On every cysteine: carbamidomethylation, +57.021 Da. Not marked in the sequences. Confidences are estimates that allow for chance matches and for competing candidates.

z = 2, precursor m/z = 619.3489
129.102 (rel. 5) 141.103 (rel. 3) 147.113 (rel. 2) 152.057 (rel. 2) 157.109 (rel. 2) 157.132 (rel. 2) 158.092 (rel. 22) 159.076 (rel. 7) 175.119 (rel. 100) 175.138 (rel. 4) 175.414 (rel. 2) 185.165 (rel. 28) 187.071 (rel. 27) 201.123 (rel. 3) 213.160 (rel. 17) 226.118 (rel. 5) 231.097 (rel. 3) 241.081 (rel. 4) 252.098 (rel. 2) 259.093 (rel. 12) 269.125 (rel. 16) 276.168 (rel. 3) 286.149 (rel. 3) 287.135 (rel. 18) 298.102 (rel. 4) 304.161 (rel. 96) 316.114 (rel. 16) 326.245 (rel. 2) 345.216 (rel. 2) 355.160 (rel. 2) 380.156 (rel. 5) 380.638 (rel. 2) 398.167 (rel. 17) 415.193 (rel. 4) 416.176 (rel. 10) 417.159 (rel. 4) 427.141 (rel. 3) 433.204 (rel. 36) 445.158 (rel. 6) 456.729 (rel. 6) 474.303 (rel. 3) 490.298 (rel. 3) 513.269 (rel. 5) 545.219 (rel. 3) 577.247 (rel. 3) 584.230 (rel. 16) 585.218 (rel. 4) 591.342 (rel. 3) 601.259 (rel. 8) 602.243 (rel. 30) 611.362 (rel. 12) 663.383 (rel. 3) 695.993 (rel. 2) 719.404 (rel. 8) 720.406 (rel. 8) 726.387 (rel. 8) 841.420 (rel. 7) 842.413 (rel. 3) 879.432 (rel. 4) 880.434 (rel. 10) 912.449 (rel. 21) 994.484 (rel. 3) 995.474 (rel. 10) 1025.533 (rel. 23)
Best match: VIIADDHTVVR 99%
PTMs: none
Theoretical neutral mass: 1236.6826 Da
Mass error: +0.5 ppm
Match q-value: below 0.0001
Protein match: Two component transcriptional regulator, LuxR family (Rmet_4516, Q1LEP5)
Observed mass: 1236.683 Da
Residues the ladder does not order: V1-I2, T8-V10
Peak identities:
129.102 (rel. 5) [unassigned] 141.103 (rel. 3) [unassigned] 147.113 (rel. 2) [unassigned] 152.057 (rel. 2) [unassigned] 157.109 (rel. 2) [y1-H2O+] 157.132 (rel. 2) [unassigned] 158.092 (rel. 22) [y1-NH3+] 159.076 (rel. 7) [unassigned] 175.119 (rel. 100) [y1+] 175.138 (rel. 4) [unassigned] 175.414 (rel. 2) [unassigned] 185.165 (rel. 28) [a2+] 187.071 (rel. 27) [unassigned] 201.123 (rel. 3) [unassigned] 213.160 (rel. 17) [b2+] 226.118 (rel. 5) [unassigned] 231.097 (rel. 3) [unassigned] 241.081 (rel. 4) [unassigned] 252.098 (rel. 2) [unassigned] 259.093 (rel. 12) [unassigned] 269.125 (rel. 16) [unassigned] 276.168 (rel. 3) [unassigned] 286.149 (rel. 3) [unassigned] 287.135 (rel. 18) [unassigned] 298.102 (rel. 4) [unassigned] 304.161 (rel. 96) [unassigned] 316.114 (rel. 16) [unassigned] 326.245 (rel. 2) [b3+] 345.216 (rel. 2) [unassigned] 355.160 (rel. 2) [unassigned] 380.156 (rel. 5) [unassigned] 380.638 (rel. 2) [unassigned] 398.167 (rel. 17) [unassigned] 415.193 (rel. 4) [unassigned] 416.176 (rel. 10) [unassigned] 417.159 (rel. 4) [unassigned] 427.141 (rel. 3) [unassigned] 433.204 (rel. 36) [unassigned] 445.158 (rel. 6) [unassigned] 456.729 (rel. 6) [y8++] 474.303 (rel. 3) [y4+] 490.298 (rel. 3) [unassigned] 513.269 (rel. 5) [y9++] 545.219 (rel. 3) [unassigned] 577.247 (rel. 3) [unassigned] 584.230 (rel. 16) [unassigned] 585.218 (rel. 4) [unassigned] 591.342 (rel. 3) [unassigned] 601.259 (rel. 8) [unassigned] 602.243 (rel. 30) [unassigned] 611.362 (rel. 12) [y5+] 663.383 (rel. 3) [unassigned] 695.993 (rel. 2) [unassigned] 719.404 (rel. 8) [unassigned] 720.406 (rel. 8) [unassigned] 726.387 (rel. 8) [y6+] 841.420 (rel. 7) [y7+] 842.413 (rel. 3) [unassigned] 879.432 (rel. 4) [unassigned] 880.434 (rel. 10) [unassigned] 912.449 (rel. 21) [y8+] 994.484 (rel. 3) [unassigned] 995.474 (rel. 10) [unassigned] 1025.533 (rel. 23) [y9+]
Probable second peptide in the scan: GALDCGATTITR/2 at m/z 618.31, with y2+ (276.168); y4+ (490.298); y5+ (591.342); y7+ (719.404); y8+ (879.432)

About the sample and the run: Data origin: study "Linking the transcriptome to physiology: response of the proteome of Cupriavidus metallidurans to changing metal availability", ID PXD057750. Sample from Cupriavidus metallidurans CH34. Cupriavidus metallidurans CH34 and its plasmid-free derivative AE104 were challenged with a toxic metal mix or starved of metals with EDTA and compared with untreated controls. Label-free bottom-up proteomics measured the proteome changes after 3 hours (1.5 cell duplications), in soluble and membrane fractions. Conditions of this sample: medium: Tris-buffered mineral salt medium with sodium gluconate. Peptides were produced with trypsin as the protease. The mass spectrometer used was Orbitrap Exploris 480, with HCD as the fragmentation method.